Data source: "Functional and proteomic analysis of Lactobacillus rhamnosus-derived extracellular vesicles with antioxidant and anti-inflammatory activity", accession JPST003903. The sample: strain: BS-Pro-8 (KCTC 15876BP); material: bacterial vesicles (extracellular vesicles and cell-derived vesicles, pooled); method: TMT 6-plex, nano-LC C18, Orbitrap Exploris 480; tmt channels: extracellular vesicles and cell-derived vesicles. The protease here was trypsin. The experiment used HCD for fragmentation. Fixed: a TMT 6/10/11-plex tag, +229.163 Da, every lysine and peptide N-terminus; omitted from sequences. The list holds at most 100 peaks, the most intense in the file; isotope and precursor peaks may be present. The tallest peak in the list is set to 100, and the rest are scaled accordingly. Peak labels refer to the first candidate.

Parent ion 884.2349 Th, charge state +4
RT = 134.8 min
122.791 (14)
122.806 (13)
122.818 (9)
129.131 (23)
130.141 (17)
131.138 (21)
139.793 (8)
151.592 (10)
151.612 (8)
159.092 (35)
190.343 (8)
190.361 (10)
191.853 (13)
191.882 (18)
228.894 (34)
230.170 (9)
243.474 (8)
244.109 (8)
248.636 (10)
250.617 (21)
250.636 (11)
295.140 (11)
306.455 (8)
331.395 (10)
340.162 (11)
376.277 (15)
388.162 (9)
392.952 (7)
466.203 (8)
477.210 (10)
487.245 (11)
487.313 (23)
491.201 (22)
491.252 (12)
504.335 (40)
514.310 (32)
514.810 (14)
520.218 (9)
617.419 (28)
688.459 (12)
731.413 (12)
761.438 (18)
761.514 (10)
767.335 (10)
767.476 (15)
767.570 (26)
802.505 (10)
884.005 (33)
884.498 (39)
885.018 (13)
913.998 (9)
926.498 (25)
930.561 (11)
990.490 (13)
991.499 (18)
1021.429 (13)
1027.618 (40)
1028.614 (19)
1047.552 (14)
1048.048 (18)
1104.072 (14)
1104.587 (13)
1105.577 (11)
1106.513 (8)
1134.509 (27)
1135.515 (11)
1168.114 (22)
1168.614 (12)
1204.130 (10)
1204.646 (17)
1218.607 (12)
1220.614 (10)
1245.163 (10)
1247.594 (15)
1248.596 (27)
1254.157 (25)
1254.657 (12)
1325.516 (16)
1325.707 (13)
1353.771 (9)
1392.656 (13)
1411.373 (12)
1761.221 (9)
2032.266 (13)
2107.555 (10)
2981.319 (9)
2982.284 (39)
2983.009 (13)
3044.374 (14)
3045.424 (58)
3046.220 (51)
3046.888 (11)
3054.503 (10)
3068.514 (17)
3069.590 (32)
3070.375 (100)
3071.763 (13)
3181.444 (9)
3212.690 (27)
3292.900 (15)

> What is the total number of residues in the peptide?
Peptide length = 27 residues.

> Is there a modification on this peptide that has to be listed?
Nope.

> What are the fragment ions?
129.131 is reporter ion, 130.141 is reporter ion, 131.138 is reporter ion, 230.170 is tag ion, 340.162 is int(PGAN), 376.277 is y1, 487.313 is y2-NH3, 504.335 is y2, 514.310 is y8++, 514.810 is y8++ M+1, 617.419 is y3, 688.459 is y4, 731.413 is b5, 802.505 is y5, 930.561 is y7, 990.490 is b8, 1027.618 is y8, 1028.614 is y8 M+1, 1047.552 is b15++, 1048.048 is b15++ M+1, 1104.072 is b16++, 1168.114 is b17++, 1168.614 is b17++ M+1, 1218.607 is b10, 1245.163 is b19-H2O++, 1254.157 is b19++, 1254.657 is b19++ M+1

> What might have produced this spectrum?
{"SAEITSGDLDQFKQDLQATPGANALQK": 0.99}

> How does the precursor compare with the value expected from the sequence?
Calculated m/z 884.2318 implies an error of +3.5 ppm.